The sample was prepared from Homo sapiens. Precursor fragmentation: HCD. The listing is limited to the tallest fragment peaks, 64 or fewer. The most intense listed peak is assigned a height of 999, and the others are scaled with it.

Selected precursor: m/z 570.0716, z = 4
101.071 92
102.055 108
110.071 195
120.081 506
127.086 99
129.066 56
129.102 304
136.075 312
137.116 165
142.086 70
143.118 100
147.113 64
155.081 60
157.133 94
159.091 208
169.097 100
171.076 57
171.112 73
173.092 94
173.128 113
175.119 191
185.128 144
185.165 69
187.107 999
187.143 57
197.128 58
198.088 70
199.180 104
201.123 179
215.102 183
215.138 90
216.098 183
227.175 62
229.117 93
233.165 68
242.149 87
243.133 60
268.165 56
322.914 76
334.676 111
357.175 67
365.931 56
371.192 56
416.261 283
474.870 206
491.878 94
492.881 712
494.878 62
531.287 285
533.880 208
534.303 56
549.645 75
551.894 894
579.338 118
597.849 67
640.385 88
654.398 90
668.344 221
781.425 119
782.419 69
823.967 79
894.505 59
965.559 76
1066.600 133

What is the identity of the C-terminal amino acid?
Residue: arginine (R).

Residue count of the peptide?
Number of residues: 21.

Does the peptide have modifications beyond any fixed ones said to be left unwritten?
No reportable modification.

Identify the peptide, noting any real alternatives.
DVNTALQEVLKTALIHDGLAR [99%]

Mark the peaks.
{"101.071": "immonium Q", "102.055": "immonium E", "110.071": "immonium H", "175.119": "y1", "187.107": "a2", "215.102": "b2", "242.149": "GLA internal", "334.676": "y6^2", "357.175": "QEV internal", "371.192": "LQE internal", "416.261": "y4", "531.287": "y5", "597.849": "y11^2", "654.398": "y12^2", "668.344": "y6", "781.425": "y7", "823.967": "y15-NH3^2", "894.505": "y8", "965.559": "y9", "1066.600": "y10"}

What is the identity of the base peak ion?
You are looking at a2 at m/z 187.107, which corresponds to the first 2 residues (DV), charge 1+, minus CO.